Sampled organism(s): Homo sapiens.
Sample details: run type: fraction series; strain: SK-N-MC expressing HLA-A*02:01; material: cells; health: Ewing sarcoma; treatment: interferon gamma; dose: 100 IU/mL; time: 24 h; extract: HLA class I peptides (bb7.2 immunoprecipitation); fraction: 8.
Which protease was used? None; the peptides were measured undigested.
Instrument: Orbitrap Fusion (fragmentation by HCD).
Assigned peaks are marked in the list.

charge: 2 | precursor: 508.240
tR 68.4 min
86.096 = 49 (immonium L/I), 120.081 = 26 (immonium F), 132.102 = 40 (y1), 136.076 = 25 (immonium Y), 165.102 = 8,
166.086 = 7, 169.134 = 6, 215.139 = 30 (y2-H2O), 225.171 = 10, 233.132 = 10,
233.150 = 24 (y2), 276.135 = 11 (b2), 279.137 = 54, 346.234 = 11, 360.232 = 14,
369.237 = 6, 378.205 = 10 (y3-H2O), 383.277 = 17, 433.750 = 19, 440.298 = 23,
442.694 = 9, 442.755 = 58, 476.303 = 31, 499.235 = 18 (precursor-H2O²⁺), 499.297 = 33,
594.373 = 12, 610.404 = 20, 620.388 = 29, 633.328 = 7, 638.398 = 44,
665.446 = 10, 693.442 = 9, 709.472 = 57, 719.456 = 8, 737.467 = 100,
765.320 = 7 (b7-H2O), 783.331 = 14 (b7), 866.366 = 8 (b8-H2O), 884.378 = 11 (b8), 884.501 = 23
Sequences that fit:
- FQADGTYTL	0.90
Mods: none
Share of listed intensity explained: 30%
Cleavages seen: 3 of 8
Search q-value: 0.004
Taxon: Homo sapiens
Neutral mass: 1014.465 Da
Residues whose order the peaks leave open: F1-Q2, A3-Y7
Another precursor seems to contribute: RLLGPTVM[Oxidation]L/2 at m/z 508.30, with 279.137 y2; 383.277 b3; 440.298 b4; 633.328 y6; 638.398 b6; 737.467 b7; 884.501 b8